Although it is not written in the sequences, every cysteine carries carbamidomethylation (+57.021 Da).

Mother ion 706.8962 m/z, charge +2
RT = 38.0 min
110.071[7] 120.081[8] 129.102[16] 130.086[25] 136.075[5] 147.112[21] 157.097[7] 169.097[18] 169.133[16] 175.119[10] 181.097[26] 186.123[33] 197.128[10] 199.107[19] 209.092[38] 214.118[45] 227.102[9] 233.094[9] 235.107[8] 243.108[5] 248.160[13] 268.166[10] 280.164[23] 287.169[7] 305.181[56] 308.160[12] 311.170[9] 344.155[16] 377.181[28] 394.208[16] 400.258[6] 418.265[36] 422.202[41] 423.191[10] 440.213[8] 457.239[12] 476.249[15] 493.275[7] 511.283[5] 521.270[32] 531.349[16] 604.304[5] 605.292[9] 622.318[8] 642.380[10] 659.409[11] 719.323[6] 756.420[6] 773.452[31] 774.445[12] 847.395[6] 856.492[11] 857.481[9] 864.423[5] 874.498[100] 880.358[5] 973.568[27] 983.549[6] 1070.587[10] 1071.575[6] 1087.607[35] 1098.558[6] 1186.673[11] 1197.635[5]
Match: EPVNVTNQLLGTK
Match probability: 90%
Close rivals: none found
PTMs: none | Calculated mass: 1411.7671 Da | Backbone bonds with an ion: 11 of 12 | Observed mass: 1411.778 Da | Order not shown by the fragments: E1-P2
Explained peaks: 129.102 is y1-H2O, 130.086 is y1-NH3, 147.112 is y1, 169.133 is internal PV-CO, 186.123 is internal VN-CO, 197.128 is internal PV, 199.107 is a2, 209.092 is b2-H2O, 214.118 is internal VN, 227.102 is b2, 243.108 is internal NQ, 248.160 is y2, 287.169 is y3-H2O, 305.181 is y3, 308.160 is b3-H2O, 311.170 is internal PVN, 344.155 is internal TNQ, 400.258 is y4-H2O, 418.265 is y4, 422.202 is b4-H2O, 423.191 is b4-NH3, 440.213 is b4, 457.239 is internal TNQL, 511.283 is internal PVNVT, 521.270 is b5-H2O, 531.349 is y5, 622.318 is b6-H2O, 659.409 is y6, 756.420 is y7-NH3, 773.452 is y7, 856.492 is y8-H2O, 864.423 is b8-H2O, 874.498 is y8, 973.568 is y9, 1070.587 is y10-NH3, 1087.607 is y10, 1186.673 is y11

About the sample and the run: Proteins were digested with trypsin. Mass spectrometer: Q Exactive. Fragmentation method: HCD.